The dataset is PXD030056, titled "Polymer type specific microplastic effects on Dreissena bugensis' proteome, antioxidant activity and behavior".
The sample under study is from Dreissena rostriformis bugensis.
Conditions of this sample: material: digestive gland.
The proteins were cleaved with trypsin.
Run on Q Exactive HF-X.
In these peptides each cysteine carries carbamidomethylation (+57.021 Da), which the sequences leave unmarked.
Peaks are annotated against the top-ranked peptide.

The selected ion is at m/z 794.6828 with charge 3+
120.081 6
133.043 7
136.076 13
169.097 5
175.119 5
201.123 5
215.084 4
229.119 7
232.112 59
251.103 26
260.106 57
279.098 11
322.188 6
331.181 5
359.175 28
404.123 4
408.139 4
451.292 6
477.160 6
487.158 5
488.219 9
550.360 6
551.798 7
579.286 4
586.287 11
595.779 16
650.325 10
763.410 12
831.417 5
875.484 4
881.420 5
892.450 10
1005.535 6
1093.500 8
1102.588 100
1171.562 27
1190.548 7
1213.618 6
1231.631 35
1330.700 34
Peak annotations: y1 175.119, y7 831.417, y10 1171.562, y10++ 586.287, b2 279.098, a2 251.103, immonium F 120.081, immonium C(cam) 133.043, immonium Y 136.076
Candidate peptides:
#1 DYDSICDQTLPGWSHDIFGR (prob. 60%)
#2 something unlisted (prob. 40%)
Measured neutral mass: 2381.027 Da
Likely co-fragmented peptide: CVVEPLELAQEFR, 2+, precursor 795.41. Ions: b2 260.106, y2 322.188, b3 359.175, b4 488.219, y4 579.286, y5 650.325, y6 763.410, y7 892.450, y8 1005.535, y9 1102.588, y10 1231.631, y11 1330.700